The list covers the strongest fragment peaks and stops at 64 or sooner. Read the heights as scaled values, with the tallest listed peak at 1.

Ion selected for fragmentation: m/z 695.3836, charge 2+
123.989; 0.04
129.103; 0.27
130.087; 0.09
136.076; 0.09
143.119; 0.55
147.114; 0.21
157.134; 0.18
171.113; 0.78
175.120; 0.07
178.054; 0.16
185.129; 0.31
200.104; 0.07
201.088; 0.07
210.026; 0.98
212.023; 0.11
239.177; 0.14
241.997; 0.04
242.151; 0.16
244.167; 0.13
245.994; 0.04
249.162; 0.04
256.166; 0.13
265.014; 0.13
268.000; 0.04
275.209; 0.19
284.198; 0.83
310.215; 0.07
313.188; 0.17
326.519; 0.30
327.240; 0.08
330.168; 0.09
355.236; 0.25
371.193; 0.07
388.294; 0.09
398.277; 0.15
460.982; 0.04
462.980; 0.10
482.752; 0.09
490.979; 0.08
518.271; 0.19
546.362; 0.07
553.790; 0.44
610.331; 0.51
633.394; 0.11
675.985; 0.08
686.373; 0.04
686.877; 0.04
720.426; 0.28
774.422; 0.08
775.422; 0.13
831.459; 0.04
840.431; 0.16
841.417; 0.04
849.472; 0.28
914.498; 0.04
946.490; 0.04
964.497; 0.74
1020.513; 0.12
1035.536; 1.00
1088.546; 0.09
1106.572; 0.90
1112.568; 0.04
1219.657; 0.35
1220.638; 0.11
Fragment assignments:
y1-H2O 129.10
y1-NH3 130.09
a2 143.12
y1 147.11
internal LA-CO 157.13
b2 171.11
internal LA 185.13
internal LAA 256.17
y2 275.21
b3 284.20
a4 327.24
b4 355.24
internal LAAD 371.19
y3 388.29
y9 2+ 482.75
y10 2+ 518.27
y5 546.36
y11 2+ 553.79
y12 2+ 610.33
y6 633.39
prec-H2O 2+ 686.37
prec-NH3 2+ 686.88
y7 720.43
y8-H2O 831.46
y8 849.47
y9-H2O 946.49
y9 964.50
y10 1035.54
y11 1106.57
y12 1219.66
Proposed peptide: GILAADESSGTIKK
How sure: 75%
Could also be: GLLAADESSGTIKK (prob. 20%)
The sequence fits with Ile and with Leu.

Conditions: Proteins were subjected to digestion with trypsin. Analysis was carried out on Q Exactive.